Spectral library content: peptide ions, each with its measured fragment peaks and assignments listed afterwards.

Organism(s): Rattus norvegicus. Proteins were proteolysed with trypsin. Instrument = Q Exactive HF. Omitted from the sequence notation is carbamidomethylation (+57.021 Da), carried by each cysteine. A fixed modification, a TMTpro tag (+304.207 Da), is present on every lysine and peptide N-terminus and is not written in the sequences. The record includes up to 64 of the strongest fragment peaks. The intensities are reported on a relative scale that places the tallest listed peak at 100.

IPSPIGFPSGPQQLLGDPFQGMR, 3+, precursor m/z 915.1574
[735.360,100] y6
[418.299,53] b1
[1016.610,30] b7
[907.408,30] y8
[1020.493,29] y9
[869.542,25] b6
[120.081,22] immonium F
[602.384,22] b3
[1133.577,16] y10
[812.520,13] b5
[988.615,11] a7
[1727.852,11] y16
[584.373,10] b3-H2O
[390.304,8] a1
[1261.636,8] y11
[595.284,8] PSGPQQ internal
[451.320,8]
[1486.746,8] y13
[226.119,7] PQ internal
[175.119,5] y1
[1011.547,5]
[354.177,5] PQQ internal
[708.367,5]
[467.225,5] PSGPQ internal
[2743.513,5]
[864.487,5]
[305.215,5] intact tag
[1630.802,5] y15
[850.388,5] y7
[814.463,5]
[363.181,4] y3
[718.334,4] y6-NH3
[1257.717,4] b10
[484.252,4]
[681.426,4] b4-H2O
[599.319,4] PSPIGF internal
[993.500,4]
[268.166,4] PIG internal
[1244.612,4] y11-NH3
[1110.617,4]
[793.444,4]
[1200.694,4] b9
[671.441,3] a4
[1710.832,3] y16-NH3
[689.452,3]
[667.395,3]
[784.525,3] a5
[1543.767,3] y14
[224.103,3] PSG-H2O internal
[183.149,3]
[533.326,3]
[699.436,3] b4
[136.076,3]
[864.932,3]
[356.193,3]
[242.114,2] PSG internal
[821.452,2]
[283.140,2] GPQ internal
[411.199,2] GPQQ internal
[566.347,2]
[115.087,2]
[578.254,2]
[864.480,2]
[491.239,2] y4
Certainty: 99%